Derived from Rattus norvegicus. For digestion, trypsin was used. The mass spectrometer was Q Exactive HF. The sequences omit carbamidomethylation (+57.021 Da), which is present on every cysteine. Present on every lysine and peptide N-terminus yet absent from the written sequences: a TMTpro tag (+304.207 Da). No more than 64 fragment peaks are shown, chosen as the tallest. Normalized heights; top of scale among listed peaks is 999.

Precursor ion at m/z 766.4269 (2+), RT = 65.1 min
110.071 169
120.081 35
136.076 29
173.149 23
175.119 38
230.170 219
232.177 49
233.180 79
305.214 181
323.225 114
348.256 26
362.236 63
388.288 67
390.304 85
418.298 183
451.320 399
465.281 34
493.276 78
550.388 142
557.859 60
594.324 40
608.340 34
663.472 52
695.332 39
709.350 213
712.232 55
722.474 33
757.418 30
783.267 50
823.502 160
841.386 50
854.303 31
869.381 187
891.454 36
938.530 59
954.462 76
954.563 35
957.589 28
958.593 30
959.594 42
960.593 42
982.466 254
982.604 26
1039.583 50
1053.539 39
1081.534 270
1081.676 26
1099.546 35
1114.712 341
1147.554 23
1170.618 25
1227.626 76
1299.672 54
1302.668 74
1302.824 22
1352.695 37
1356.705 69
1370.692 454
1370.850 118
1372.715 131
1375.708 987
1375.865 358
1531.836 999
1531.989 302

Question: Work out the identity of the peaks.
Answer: 451.32 -> y1 +K; 550.39 -> y2 +V; 663.47 -> y3 +L; 823.50 -> y4 +C; 938.53 -> y5 +D; 1039.58 -> y6 +T; 1170.62 -> y7 +M; 362.24 -> b1 +G; 493.28 -> b2 +M; 594.32 -> b3 +T; 709.35 -> b4 +D; 869.38 -> b5 +C; 982.47 -> b6 +L; 1081.53 -> b7 +V; 465.28 -> a2; 841.39 -> a5; 1053.54 -> a7; 757.42 -> precursor-H2O++; 305.21 -> intact tag

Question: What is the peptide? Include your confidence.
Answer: GMTDCLVK
Reliability: 99%

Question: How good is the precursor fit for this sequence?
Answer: Theory gives m/z 766.4270; the error is then -0.2 ppm.

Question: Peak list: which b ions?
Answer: b1, b2, b3, b4, b5, b6 and b7.

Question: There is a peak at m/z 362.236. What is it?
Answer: The m/z 362.236 peak is b1, meaning the first residue (G), charge 1+.

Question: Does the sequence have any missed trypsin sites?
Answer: Missed cleavages: none.